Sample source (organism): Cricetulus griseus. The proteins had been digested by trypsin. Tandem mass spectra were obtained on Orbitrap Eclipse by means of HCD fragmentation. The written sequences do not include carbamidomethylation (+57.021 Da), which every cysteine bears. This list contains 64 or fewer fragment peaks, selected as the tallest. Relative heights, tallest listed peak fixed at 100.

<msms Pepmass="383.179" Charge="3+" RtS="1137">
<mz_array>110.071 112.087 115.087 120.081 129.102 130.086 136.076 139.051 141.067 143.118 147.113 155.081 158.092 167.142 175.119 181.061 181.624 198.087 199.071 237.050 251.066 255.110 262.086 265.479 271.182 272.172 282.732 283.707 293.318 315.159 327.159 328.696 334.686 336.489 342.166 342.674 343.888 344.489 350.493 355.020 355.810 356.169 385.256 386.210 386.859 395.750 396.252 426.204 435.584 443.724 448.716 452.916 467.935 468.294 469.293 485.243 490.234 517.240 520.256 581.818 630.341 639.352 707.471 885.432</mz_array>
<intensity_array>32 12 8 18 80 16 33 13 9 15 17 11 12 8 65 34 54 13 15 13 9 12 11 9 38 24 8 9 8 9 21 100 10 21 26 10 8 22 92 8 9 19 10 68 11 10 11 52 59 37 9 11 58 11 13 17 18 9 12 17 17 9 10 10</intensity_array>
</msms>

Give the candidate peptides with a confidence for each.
{"NM[Oxidation]DDDRIPR": 0.99}

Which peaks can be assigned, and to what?
immonium R-17 (112.09); y1-17 (158.09); y1 (175.12); b2-64 (198.09); b2 (262.09); y4^2 (271.18); y2 (272.17); y5^2 (328.70); y3 (385.26); y6^2 (386.21); y7^2 (443.72); y8-64^2 (485.24); y8^2 (517.24); y5-17 (639.35)

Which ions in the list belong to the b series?
b2.

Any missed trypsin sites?
It contains 1, located after R6.

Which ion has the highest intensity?
You are looking at y5^2 at m/z 328.696, which corresponds to the last 5 residues (DRIPR), charge 2+.

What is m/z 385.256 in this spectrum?
m/z 385.256, ion y3, the last 3 residues (IPR), charge 1+.